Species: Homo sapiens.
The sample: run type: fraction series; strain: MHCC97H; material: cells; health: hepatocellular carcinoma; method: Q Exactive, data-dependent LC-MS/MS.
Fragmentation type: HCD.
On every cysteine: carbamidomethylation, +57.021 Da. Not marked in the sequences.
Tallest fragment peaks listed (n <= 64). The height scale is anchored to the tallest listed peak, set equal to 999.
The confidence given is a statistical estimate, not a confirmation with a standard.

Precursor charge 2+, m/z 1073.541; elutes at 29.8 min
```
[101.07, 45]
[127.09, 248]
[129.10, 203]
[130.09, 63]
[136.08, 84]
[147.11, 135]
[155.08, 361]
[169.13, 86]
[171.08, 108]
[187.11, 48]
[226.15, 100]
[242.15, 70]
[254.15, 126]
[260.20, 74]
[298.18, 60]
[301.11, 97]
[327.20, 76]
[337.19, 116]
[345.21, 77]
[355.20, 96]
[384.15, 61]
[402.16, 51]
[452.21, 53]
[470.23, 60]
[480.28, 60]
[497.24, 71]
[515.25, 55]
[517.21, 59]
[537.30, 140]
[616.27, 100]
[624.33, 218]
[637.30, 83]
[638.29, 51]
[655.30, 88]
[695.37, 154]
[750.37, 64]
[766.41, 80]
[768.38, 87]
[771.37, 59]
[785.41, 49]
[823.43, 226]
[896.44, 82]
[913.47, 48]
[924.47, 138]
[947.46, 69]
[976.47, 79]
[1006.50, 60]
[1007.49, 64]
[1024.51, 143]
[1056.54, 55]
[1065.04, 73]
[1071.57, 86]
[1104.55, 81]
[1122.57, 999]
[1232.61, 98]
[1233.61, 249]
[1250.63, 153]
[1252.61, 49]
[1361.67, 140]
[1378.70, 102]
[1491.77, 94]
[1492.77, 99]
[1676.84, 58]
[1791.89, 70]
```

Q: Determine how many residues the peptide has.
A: Peptide length = 22 residues.

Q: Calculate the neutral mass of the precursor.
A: 2145.067 Da, found by subtracting 1.00728 from the m/z and multiplying the difference by 2.

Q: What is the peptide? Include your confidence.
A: GPVTN(deam)GQLQQPTTGAASGGYIK
Estimated probability: 0.99

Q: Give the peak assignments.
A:
1122.57: y12
155.08: b2
1233.61: y13-17
127.09: a2
823.43: y9
624.33: y6
129.10: y1-18
695.37: y7
1250.63: y13
1024.51: b10
1361.67: y14-17
537.30: y5
924.47: y10
147.11: y1
254.15: b3
337.19: b4-18
1378.70: y14
226.15: a3
1492.77: y15 iso1
1232.61: y13-18
301.11: int. N(deam)GQ
355.20: b4
1491.77: y15
655.30: b7
768.38: b8
136.08: imm(Y)
637.30: b7-18
896.44: b9
766.41: y8
327.20: a4
260.20: y2
1065.04: p-17(2+)
1791.89: y18
242.15: int. QL
1007.49: b10-17
750.37: b8-18
130.09: y1-17
1006.50: b10-18
470.23: b5
480.28: y4
298.18: int. PVT
1676.84: y17
452.21: b5-18
402.16: int. TN(deam)GQ
638.29: b7-17
101.07: imm(Q)

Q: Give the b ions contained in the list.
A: b2, b3, b4, b5, b7, b8, b9 and b10.

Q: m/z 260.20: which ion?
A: Ion y2 is the peak at m/z 260.20: the last 2 residues (IK), charge 1+.

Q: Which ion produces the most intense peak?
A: m/z 1122.57 is y12: the last 12 residues (PTTGAASGGYIK), charge 1+.